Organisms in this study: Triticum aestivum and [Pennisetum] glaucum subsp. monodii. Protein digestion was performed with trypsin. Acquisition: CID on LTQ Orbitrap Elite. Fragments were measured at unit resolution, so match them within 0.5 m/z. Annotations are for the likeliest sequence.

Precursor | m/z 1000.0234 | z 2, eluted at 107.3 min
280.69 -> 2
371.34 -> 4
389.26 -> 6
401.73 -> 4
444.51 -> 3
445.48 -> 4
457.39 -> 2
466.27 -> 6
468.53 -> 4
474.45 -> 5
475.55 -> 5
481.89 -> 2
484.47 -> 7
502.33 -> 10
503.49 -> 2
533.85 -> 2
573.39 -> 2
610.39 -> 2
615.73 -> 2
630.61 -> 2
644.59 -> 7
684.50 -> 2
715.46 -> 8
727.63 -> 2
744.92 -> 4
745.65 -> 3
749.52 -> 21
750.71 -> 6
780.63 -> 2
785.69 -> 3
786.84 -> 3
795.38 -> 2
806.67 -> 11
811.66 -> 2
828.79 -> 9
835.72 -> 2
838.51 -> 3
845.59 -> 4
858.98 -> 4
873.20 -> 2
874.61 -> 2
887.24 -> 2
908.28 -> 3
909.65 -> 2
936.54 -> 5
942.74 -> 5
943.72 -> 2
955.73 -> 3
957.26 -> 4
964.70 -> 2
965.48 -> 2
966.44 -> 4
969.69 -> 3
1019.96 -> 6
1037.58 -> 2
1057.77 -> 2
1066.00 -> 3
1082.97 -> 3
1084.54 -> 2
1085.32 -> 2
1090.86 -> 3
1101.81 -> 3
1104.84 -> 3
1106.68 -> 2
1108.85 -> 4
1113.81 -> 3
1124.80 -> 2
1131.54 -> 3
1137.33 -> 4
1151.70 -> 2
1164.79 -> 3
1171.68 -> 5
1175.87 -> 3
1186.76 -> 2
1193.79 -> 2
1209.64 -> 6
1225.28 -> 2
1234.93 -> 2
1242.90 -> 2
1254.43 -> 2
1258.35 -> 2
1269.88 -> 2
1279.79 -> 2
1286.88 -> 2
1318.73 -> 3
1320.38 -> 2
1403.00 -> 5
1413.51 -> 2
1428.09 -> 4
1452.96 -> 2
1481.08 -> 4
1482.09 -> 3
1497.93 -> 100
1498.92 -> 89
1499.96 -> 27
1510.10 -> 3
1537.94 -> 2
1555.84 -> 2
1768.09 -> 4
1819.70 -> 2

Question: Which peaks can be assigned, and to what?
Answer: y(4) 444.51, y(6) +SI 644.59, y(7) +A 715.46, y(8) +L 828.79, y(12) 1286.88, y(14) +PN 1497.93, y(14)++ 749.52, b(4) 389.26, b(5) +I 502.33, b(15) 1555.84, b(17) +LV 1768.09, y(12)-NH3 1269.88, b(4)-H2O 371.34, b(5)-H2O 484.47, b(15)-H2O 1537.94, a(5) 474.45, b(5) isotope 503.49, y(14) isotope 1498.92

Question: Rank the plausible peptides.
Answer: TTDAIPNDDDILASILVGR
P(correct): 99%

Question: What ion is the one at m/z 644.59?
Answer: The peak at m/z 644.59 comes from y(6), that is, the last 6 residues (SILVGR), charge 1+.